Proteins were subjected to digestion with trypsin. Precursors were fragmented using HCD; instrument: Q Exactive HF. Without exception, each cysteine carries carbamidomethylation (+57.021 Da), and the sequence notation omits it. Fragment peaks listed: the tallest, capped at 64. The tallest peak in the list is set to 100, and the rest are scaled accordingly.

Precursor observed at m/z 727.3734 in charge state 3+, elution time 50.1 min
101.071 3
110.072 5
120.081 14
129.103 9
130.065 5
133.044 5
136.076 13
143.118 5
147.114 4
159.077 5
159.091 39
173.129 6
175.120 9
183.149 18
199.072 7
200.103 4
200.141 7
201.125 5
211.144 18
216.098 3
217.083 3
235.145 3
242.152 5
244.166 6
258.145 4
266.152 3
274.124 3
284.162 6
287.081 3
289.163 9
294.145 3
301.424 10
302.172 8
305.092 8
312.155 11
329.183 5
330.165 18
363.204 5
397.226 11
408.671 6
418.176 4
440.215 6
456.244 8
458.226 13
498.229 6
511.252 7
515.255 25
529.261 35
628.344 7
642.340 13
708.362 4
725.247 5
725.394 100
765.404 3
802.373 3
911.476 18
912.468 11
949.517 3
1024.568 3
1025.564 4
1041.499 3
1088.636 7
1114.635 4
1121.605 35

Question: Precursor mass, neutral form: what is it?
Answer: In daltons, 2179.098, from (m/z − 1.00728) × 3.

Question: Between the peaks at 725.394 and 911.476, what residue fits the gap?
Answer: The spacing comes out at 186.082. That corresponds to tryptophan (W), residue mass 186.079.

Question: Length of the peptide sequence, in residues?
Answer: 19 residues long.

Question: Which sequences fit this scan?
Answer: [Acetyl]-SSLQALCSGLPLWPLPENR (secure, 99%)

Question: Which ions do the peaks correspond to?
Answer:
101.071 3 immonium Q
110.072 5 none
120.081 14 none
129.103 9 none
130.065 5 none
133.044 5 immonium C(cam)
136.076 13 none
143.118 5 none
147.114 4 none
159.077 5 none
159.091 39 immonium W
173.129 6 internal SL-CO
175.120 9 y1
183.149 18 internal LP-CO
199.072 7 b2-H2O
200.103 4 internal QA
200.141 7 none
201.125 5 internal SL
211.144 18 internal LP
216.098 3 none
217.083 3 b2
235.145 3 none
242.152 5 internal LQ
244.166 6 none
258.145 4 internal SGL
266.152 3 none
274.124 3 internal LC
284.162 6 none
287.081 3 internal CSG-H2O
289.163 9 y2
294.145 3 none
301.424 10 none
302.172 8 a3
305.092 8 internal CSG
312.155 11 b3-H2O
329.183 5 internal SLQ
330.165 18 b3
363.204 5 y6++
397.226 11 internal PLW
408.671 6 none
418.176 4 internal LCSG
440.215 6 b4-H2O
456.244 8 y7++
458.226 13 b4
498.229 6 y4-NH3
511.252 7 b5-H2O
515.255 25 y4
529.261 35 b5
628.344 7 y5
642.340 13 b6
708.362 4 y6-NH3
725.247 5 none
725.394 100 y6
765.404 3 none
802.373 3 b7
911.476 18 y7
912.468 11 none
949.517 3 none
1024.568 3 y8
1025.564 4 y8 13C
1041.499 3 b10-H2O
1088.636 7 none
1114.635 4 none
1121.605 35 y9

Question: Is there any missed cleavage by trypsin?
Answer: Count: 0.

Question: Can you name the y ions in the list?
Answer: y1, y2, y4, y5, y6, y7, y8 and y9.

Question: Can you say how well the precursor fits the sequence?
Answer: m/z (calc) = 727.3771; error = -5.1 ppm.

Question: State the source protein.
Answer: Urocanate hydratase (UROC1, A0A9L0R887), residues 2 to 20.